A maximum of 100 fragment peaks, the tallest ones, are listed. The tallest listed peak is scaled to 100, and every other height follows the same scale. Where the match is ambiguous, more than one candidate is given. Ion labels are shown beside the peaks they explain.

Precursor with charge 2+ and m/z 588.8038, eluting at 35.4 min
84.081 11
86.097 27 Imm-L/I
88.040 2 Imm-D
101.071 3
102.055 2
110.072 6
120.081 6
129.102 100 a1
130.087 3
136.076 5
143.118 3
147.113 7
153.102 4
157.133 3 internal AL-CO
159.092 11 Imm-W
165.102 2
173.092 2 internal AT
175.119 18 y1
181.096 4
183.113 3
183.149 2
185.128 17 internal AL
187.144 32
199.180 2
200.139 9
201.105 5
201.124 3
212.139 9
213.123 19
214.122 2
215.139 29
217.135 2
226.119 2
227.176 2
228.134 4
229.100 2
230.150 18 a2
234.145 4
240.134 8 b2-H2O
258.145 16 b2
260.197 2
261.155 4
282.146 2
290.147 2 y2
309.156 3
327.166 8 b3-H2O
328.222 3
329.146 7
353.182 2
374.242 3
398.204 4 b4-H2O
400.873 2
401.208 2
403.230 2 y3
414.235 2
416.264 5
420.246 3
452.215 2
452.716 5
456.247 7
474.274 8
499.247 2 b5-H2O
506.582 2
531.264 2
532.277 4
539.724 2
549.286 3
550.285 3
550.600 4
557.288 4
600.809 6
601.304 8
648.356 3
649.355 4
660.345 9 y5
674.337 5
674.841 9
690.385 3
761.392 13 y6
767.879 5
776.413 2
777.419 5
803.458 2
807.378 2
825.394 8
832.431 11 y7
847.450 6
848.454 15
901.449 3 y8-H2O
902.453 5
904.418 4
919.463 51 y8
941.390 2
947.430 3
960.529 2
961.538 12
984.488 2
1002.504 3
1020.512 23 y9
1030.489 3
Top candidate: (cam)-VTSATWALDR
Est. probability: 80%
Close rivals: other 20%

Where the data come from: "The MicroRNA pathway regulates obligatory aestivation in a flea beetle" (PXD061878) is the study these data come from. Species sampled: Psylliodes chrysocephalus. Sample details: material: whole body, adult females (pool of 4). Proteolytic enzyme: trypsin. Instrument = Q Exactive; fragmentation = HCD.